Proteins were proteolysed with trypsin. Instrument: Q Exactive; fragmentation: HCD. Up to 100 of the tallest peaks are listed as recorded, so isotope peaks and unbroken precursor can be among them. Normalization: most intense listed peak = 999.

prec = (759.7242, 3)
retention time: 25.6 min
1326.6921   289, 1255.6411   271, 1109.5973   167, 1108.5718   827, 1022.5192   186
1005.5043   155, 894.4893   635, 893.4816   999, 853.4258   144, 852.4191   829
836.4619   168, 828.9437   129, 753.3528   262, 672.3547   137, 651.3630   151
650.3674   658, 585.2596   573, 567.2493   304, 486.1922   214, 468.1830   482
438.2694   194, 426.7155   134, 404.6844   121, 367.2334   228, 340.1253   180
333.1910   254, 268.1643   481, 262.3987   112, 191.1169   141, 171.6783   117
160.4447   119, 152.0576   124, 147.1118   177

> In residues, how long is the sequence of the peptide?
A total of 21 residues.

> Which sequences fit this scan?
ENNQVPAVVAFSQGSVGFLWK
How sure: 0.99

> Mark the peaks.
147.1118: y1; 268.1643: internal-VPA; 333.1910: y2; 340.1253: b3-H2O; 367.2334: internal-VPAV; 438.2694: internal-PAVVA; 468.1830: b4-H2O; 486.1922: b4; 567.2493: b5-H2O; 585.2596: b5; 650.3674: y5; 753.3528: b7; 836.4619: y7; 852.4191: b8; 853.4258: b8 13C; 893.4816: y8; 894.4893: y8 13C; 1005.5043: b10-NH3; 1022.5192: b10; 1108.5718: y10; 1255.6411: y11; 1326.6921: y12

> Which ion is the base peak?
m/z 893.4816 is identified as y8, representing the last 8 residues (GSVGFLWK), charge 1+.

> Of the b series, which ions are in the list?
b4, b5, b7, b8 and b10.

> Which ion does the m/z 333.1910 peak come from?
The peak at m/z 333.1910 is assigned to y2, which represents the last 2 residues (WK), charge 1+.